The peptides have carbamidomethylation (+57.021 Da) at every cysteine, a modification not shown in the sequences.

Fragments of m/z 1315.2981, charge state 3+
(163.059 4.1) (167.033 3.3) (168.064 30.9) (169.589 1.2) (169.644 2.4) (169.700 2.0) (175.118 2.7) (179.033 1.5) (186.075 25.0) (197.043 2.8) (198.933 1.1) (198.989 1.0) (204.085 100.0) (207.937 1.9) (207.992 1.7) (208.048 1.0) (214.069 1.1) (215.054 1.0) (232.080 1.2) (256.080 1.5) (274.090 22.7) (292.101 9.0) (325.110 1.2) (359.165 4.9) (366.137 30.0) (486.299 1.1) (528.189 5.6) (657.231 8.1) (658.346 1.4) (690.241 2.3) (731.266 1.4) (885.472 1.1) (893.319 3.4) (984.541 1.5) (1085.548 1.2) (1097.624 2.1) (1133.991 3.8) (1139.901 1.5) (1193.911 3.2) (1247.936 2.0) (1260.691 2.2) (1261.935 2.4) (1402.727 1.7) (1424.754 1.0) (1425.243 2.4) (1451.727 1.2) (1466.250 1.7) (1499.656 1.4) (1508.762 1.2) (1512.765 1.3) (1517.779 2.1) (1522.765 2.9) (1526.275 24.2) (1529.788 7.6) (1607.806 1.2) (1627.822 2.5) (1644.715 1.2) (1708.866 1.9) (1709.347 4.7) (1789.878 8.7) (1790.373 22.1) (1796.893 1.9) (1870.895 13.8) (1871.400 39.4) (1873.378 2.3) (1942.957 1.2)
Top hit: RSDSVILNVLYGPDAPTISPLNTSYR carrying about 1095 Da of N-glycan of unsettled composition
Estimated probability: 90%
Neutral mass: 3942.872 Da
Identified fragments:
y1	175.118
b3	359.165
b6	658.346
b8	885.472
b9	984.541
b10	1097.624
b11	1260.691
b14	1529.788
b14-NH3	1512.765
HexNAc-2H2O	168.064
HexNAc-H2O	186.075
HexNAc	204.085
HexHexNAc	366.137
Hex2HexNAc	528.189
Y2³⁺	1085.548
Y1²⁺	1526.275
Y2²⁺	1627.822
Y4²⁺	1789.878
Y5²⁺	1870.895
Y4²⁺ 13C	1790.373
Y5²⁺ 13C	1871.400

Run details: Digested with trypsin. Fragmented by HCD.